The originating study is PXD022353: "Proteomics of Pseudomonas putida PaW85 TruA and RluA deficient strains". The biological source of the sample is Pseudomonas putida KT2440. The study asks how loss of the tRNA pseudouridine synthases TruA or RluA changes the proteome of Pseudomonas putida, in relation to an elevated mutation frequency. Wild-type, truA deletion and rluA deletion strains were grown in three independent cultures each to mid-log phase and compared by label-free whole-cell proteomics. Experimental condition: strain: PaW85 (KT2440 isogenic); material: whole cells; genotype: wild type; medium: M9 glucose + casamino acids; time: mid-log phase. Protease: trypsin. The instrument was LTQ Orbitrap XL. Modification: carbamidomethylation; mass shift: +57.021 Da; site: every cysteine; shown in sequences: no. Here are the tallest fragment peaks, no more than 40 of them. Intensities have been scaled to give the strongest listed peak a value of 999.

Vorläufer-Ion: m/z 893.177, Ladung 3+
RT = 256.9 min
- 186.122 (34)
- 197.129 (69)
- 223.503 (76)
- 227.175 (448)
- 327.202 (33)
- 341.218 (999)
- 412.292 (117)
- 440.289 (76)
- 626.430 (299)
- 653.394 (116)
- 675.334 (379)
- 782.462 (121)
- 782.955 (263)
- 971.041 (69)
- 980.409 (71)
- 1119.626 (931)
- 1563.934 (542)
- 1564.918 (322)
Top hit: ILNVPVTYVDPGQSLAAALEPLLRK (fairly confident)
Elemental formula: C123H205N31O35
Theoretical neutral mass: 2676.5214 Da
Explained intensity: 71%
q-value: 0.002
Peaks accounted for: {"b(3)": 341.218, "y(21)^2": 1119.626, "b(2)": 227.175, "int PVTYVD": 675.334, "y(5)": 626.430, "y(15)^2": 782.462, "a(4)": 412.292, "b(4)": 440.289, "int VP": 197.129, "y(18)^2": 971.041, "int LNV": 327.202}